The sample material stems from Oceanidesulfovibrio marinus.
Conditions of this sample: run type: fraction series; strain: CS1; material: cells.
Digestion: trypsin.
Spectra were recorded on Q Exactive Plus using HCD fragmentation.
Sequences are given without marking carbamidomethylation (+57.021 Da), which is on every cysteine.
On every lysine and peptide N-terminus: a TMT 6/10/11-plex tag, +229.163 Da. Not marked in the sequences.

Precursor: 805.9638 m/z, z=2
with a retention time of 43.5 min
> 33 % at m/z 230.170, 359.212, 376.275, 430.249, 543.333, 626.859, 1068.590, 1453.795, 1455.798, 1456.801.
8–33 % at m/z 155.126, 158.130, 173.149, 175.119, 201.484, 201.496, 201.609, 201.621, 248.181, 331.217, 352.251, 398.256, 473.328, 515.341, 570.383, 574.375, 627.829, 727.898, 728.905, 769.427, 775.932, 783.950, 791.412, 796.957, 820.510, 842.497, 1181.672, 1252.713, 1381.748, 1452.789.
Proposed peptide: EALPEVFPTK with a sodium ion in place of a proton (+21.982 Da); the site is not settled (confidence 0.90)
Measured neutral mass: 1609.913 Da
Matched peaks:
- 376.275: y1 +K
- 574.375: y3 +PT
- 820.510: y5 +VF
- 1068.590: y7 +PE[+21.9819]
- 1181.672: y8 +L
- 1252.713: y9 +A
- 626.859: y9²⁺
- 359.212: b1 +E
- 430.249: b2 +A
- 543.333: b3 +L
- 791.412: b5 +PE[+21.9819]
- 331.217: a1
- 515.341: a3
- 796.957: p-H2O²⁺
- 230.170: cleaved tag